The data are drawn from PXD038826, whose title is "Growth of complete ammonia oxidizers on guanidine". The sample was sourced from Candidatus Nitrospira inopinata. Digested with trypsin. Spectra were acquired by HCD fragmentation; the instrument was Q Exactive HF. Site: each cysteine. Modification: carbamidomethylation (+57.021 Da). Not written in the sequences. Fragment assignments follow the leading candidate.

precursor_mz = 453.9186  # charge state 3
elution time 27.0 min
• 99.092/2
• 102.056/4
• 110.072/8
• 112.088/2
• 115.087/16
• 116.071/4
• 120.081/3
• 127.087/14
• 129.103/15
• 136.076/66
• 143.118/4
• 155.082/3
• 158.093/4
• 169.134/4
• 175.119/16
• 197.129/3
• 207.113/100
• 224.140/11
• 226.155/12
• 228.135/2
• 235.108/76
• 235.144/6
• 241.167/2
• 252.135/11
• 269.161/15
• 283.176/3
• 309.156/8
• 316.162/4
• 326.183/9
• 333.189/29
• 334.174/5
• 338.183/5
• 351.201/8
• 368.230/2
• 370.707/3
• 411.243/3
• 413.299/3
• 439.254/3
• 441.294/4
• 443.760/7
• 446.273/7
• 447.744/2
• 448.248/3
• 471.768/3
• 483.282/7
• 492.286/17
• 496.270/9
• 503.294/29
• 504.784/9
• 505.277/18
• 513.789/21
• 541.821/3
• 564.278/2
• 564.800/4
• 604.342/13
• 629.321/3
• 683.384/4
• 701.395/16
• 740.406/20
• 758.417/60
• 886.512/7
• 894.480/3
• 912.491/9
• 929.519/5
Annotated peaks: 112.088 imm. R-NH3, 127.087 internal GP-CO, 136.076 imm. Y, 155.082 internal GP, 158.093 y1-NH3, 169.134 internal VP-CO, 175.119 y1, 197.129 internal VP, 207.113 a2, 228.135 internal GIG, 235.108 b2, 241.167 internal PK[+43.0058]-CO, 269.161 internal PK[+43.0058], 316.162 b3-H2O, 326.183 internal PK[+43.0058]G, 333.189 y3, 334.174 b3, 351.201 y7++, 368.230 internal VPK[+43.0058], 370.707 y8-H2O++, 446.273 y4, 503.294 y5, 504.784 y10-H2O++, 505.277 b10-H2O++, 513.789 y10++, 604.342 y6, 683.384 y7-H2O, 701.395 y7, 740.406 y8-H2O, 758.417 y8, 912.491 y9-NH3, 929.519 y9
Candidates:
1. AYVPK[+43.0058]GPTGIGTR [uncertain]
2. [+43.0058]-AYVPKGPTGIGTR [outside chance]
Source protein: Probable cytosol aminopeptidase (pepA, A0A0S4KS88); Species: Candidatus Nitrospira; Neutral mass: 1358.734 Da